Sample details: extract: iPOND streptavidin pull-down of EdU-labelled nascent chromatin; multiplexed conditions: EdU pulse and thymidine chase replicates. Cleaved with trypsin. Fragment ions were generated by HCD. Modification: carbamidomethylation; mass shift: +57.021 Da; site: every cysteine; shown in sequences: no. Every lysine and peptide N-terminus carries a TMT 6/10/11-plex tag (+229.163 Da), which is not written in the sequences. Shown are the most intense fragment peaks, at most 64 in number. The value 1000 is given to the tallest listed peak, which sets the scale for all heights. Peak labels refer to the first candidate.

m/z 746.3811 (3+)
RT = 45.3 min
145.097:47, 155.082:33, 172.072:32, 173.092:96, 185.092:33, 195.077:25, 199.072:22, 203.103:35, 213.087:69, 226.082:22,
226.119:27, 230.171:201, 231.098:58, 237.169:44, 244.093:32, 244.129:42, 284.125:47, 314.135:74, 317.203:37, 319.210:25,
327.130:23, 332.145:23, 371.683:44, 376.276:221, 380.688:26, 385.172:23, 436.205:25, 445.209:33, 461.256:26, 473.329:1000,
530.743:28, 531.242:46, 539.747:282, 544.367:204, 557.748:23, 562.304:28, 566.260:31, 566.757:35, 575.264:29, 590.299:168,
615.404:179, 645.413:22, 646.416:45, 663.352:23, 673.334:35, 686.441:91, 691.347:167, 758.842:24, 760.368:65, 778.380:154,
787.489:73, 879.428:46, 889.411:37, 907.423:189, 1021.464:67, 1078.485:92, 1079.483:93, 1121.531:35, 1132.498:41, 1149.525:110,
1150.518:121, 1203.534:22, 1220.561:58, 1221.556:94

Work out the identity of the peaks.
mz,ion
376.276,y1
473.329,y2
237.169,y2++
544.367,y3
615.404,y4
686.441,y5
787.489,y6
317.203,b1
461.256,b3
590.299,b4
691.347,b5
778.380,b6
907.423,b7
1021.464,b8
1078.485,b9
1149.525,b10
1220.561,b11
673.334,b5-H2O
760.368,b6-H2O
889.411,b7-H2O
1132.498,b10-NH3
1203.534,b11-NH3
562.304,a4
663.352,a5
879.428,a7
1121.531,a10
145.097,internal-AT-CO
155.082,internal-AT-H2O
172.072,internal-NG
173.092,internal-AT
203.103,internal-ET-CO
213.087,internal-ET-H2O
226.082,internal-EN-H2O
226.119,internal-AAT-H2O
231.098,internal-ET
244.093,internal-EN
244.129,internal-AAT
314.135,internal-TET-H2O
332.145,internal-TET
230.171,cleaved tag
1079.483,b9 isotope

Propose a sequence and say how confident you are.
SSGETSENGAATETAAAPK
Assignment confidence: 99%